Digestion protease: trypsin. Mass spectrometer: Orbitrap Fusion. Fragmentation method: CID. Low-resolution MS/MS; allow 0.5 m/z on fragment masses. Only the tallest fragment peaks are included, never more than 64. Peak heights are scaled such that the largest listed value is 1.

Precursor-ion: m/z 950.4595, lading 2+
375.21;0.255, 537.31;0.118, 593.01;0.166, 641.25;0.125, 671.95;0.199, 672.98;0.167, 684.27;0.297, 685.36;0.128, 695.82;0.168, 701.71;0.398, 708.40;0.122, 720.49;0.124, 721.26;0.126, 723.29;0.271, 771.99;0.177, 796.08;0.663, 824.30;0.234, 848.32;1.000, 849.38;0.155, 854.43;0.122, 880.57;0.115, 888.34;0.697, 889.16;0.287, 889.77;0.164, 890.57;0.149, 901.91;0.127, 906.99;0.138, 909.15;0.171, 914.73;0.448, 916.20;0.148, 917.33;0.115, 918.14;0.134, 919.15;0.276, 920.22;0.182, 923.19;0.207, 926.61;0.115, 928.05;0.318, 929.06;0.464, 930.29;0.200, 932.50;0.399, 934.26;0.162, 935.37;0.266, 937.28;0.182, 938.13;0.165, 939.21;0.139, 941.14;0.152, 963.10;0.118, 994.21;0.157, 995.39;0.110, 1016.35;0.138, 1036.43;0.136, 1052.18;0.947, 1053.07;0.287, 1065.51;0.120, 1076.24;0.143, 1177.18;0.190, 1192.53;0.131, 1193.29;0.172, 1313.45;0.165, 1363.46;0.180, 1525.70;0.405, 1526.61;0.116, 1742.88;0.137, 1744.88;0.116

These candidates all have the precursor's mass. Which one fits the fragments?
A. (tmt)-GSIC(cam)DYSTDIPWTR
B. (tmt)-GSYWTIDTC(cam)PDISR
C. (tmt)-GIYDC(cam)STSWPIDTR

(tmt)-GSYWTIDTC(cam)PDISR, candidate B. For the b and y ions, the match counts are 3 for A, 13 for B and 0 for C.

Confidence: 99%
Fragment matches: 375.21 is y3+ +ISR, 848.32 is y7+, 963.10 is y8+ +D, 1076.24 is y9+ +I, 1363.46 is y11+ +WT, 537.31 is b3+ +(tmt)-GSY, 723.29 is b4+ +W, 824.30 is b5+ +T, 937.28 is b6+ +I, 1052.18 is b7+ +D, 1313.45 is b9+ +TC(cam), 1525.70 is b11+ +PD, 849.38 is y7+ isotope, 1053.07 is b7+ isotope